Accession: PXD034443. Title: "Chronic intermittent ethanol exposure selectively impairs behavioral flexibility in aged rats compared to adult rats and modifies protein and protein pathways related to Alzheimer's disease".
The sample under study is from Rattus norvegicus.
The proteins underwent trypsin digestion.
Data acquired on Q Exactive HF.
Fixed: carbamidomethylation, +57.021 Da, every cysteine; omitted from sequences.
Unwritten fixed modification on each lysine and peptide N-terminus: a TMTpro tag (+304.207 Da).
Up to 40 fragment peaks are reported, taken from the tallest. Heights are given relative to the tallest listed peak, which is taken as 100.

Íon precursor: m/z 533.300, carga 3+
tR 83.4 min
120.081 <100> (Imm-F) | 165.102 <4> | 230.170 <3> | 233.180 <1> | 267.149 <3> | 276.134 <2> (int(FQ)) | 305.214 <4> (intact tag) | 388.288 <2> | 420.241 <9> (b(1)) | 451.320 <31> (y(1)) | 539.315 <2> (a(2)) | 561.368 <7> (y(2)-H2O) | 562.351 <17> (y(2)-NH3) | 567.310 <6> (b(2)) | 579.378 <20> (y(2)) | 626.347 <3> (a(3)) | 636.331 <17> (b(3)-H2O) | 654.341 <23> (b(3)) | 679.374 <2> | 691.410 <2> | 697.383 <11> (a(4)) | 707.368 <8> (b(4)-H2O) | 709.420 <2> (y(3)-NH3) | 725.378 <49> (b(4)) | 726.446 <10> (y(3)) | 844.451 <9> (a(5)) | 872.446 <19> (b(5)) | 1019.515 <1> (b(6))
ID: DFSAFFQK
Probability correct: 99%
Lower-ranked matches: none
Mods: only the fixed ones
Formula: C64[13C]14H114N12[15N]4O19
Monoisotopic mass: 1596.8797 Da
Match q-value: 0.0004
Source protein: Mitochondrial proton/calcium exchanger protein (Letm1, Q5XIN6)
Protein positions: 284-291
Taxon: Rattus norvegicus